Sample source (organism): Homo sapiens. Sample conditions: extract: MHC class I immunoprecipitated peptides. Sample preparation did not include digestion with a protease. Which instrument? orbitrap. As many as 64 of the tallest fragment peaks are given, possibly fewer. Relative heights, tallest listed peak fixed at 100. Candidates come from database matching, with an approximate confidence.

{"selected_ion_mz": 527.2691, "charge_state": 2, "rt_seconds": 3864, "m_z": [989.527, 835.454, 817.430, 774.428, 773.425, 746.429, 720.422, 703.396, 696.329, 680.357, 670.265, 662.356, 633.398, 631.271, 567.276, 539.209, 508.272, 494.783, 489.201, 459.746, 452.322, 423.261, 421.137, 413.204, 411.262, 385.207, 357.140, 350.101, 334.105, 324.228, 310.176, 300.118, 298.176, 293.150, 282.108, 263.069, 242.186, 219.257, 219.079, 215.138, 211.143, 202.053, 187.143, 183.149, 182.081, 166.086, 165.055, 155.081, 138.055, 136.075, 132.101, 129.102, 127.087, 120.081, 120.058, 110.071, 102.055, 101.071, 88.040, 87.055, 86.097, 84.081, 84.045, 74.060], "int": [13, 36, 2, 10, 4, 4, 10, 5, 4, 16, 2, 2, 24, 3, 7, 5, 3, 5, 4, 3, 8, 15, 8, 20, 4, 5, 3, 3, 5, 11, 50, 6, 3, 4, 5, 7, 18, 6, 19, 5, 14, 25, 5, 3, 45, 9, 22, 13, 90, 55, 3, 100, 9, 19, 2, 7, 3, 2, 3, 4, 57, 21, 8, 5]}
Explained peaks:
immonium L/I 86.097
immonium Y 136.075
y2 310.176
y1 182.081
y7 835.454
y5 633.398
immonium K-NH3 84.081
internal DSPL 413.204
b2 219.079
b7-CH4SO 680.357
y3 423.261
b2-CH4SO 155.081
internal PLL 324.228
y6 720.422
internal PLLK 452.322
b4 421.137
b6-CH4SO 567.276
internal DSP 300.118
b3 334.105
internal DSP-H2O 282.108
y6-NH3 703.396
internal SPLL 411.262
y2-NH3 293.150
b4-CH4SO 357.140
b6 631.271
internal SPL 298.176
internal M[Oxidation]DS 350.101
immonium D 88.040
Interpretation: AM[Oxidation]DSPLLKY
Posterior probability: 0.99
Modifications: oxidation on M2
Molecular formula: C47H76N10O15S
Backbone bonds with an ion: 6 of 8
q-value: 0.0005
Source protein: Alpha-soluble NSF attachment protein (NAPA, P54920)
Residues: 192-200
Species: Homo sapiens
Order not shown by the fragments: A1-M2, P5-L6